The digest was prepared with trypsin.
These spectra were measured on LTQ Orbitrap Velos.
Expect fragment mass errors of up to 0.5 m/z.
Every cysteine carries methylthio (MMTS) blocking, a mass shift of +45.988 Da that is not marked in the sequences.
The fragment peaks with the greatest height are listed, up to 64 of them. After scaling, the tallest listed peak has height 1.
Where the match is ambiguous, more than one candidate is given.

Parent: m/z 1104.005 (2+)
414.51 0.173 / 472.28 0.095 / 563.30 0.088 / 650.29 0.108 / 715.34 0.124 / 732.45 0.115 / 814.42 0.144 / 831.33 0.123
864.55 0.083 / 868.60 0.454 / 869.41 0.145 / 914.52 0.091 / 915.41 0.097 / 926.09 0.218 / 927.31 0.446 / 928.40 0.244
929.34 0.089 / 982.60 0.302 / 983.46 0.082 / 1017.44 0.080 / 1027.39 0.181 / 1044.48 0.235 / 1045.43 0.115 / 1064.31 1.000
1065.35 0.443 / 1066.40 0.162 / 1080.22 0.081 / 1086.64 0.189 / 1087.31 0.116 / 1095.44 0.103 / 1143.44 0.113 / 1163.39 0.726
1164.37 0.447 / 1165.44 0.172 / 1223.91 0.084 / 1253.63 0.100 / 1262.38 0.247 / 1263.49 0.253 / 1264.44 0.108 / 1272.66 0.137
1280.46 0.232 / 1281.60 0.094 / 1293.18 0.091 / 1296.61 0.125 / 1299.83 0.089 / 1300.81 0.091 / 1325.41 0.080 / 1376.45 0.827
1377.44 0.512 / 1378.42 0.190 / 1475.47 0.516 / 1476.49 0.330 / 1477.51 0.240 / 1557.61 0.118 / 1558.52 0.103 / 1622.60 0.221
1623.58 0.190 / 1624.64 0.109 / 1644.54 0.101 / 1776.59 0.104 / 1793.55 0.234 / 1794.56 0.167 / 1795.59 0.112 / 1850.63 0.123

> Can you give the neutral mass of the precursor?
With 1.00728 as the proton mass, (m/z − 1.00728) × 2 = 2205.995 Da.

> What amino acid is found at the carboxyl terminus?
Residue: lysine (K).

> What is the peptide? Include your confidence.
* NELDLFVNVVHCQSCPGIK - 99%

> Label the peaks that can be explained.
563.30  y5
650.29  y6
927.31  y8
1064.31  y9
1163.39  y10
1262.38  y11
1376.45  y12
1475.47  y13
1622.60  y14
868.60  y15²⁺
1850.63  y16
926.09  y16²⁺
982.60  y17²⁺
472.28  b4
732.45  b6
831.33  b7
1044.48  b9
1143.44  b10
1280.46  b11
1557.61  b13
1644.54  b14
1793.55  b15
814.42  b7-NH3
1027.39  b9-NH3
1263.49  b11-NH3
1776.59  b15-NH3
715.34  b6-NH3 or b12²⁺
1045.43  b9 13C
1065.35  y9 13C
1164.37  y10 13C
1264.44  b11-NH3 13C
1281.60  b11 13C
1377.44  y12 13C
1476.49  y13 13C
1558.52  b13 13C
1623.58  y14 13C
1794.56  b15 13C

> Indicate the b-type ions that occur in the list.
b4, b6, b7, b9, b10, b11, b13, b14 and b15.

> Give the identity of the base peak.
m/z 1064.31 is due to y9, that is, the last 9 residues (HCQSCPGIK), charge 1+.

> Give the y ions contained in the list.
y5, y6, y8, y9, y10, y11, y12, y13, y14, y15, y16 and y17.